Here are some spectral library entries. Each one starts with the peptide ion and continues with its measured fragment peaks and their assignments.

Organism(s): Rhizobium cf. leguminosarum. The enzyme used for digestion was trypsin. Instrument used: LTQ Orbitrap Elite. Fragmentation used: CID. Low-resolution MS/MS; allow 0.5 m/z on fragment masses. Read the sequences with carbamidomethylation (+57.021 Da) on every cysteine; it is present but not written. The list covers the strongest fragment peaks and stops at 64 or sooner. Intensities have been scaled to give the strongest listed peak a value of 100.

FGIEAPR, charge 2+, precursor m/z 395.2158
119.87 12
130.84 3
135.83 5
144.84 2
158.90 2
174.97 3 y1
176.92 3 a2
204.92 20 b2
227.59 2
242.93 3
272.00 13 y2
273.03 9
288.09 8
290.00 3 a3
292.99 33 y5++
293.52 11
300.95 2
316.45 3
318.03 24 b3
319.01 2
343.10 35 y3
343.94 4
359.15 30
359.90 4
377.02 7
380.75 2
382.84 9
383.15 8
383.51 4
385.69 9
386.01 8
386.60 7
388.63 2
401.03 3
403.14 23
404.01 3
419.20 3
429.16 3 b4-H2O
431.10 9
432.02 3
447.04 12 b4
448.17 4 b4 isotope
472.17 100 y4
473.17 21 y4 isotope
490.11 3
502.22 5
512.76 5
513.19 2
515.25 3
518.16 5 b5
519.18 5
529.28 2
562.12 4
585.26 28 y5
586.21 8 y5 isotope
587.28 2
588.22 3
610.28 2
632.34 14
642.28 18 y6
642.87 3
643.30 7
644.10 3
654.29 11
Chance of being right: 0.99

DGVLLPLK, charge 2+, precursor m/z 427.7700
156.84 1
172.82 5 b2
199.91 1
213.94 1
225.92 2
226.91 6
243.93 11 a3
245.00 1
249.07 1
253.93 2
271.92 35 b3
272.86 2
277.94 1
328.94 1
340.00 1
341.59 5 y6++
357.04 16 y3
358.16 2 y3 isotope
367.00 3 b4-H2O
385.08 14 b4
386.09 1 b4 isotope
398.01 1
399.13 2
400.08 4
409.05 2
409.98 5
410.93 2
415.68 2
418.03 2
418.65 16 parent-H2O++
452.10 1
470.17 30 y4
471.05 4 y4 isotope
480.17 5 b5-H2O
498.10 7 b5
499.23 1 b5 isotope
501.19 4
501.62 5
508.57 1
520.09 1
548.13 1
574.02 1
582.14 1
583.27 100 y5
584.22 20 y5 isotope
593.19 1
671.26 2
682.36 5 y6
690.38 1
708.32 2
749.30 1
Chance of being right: 0.99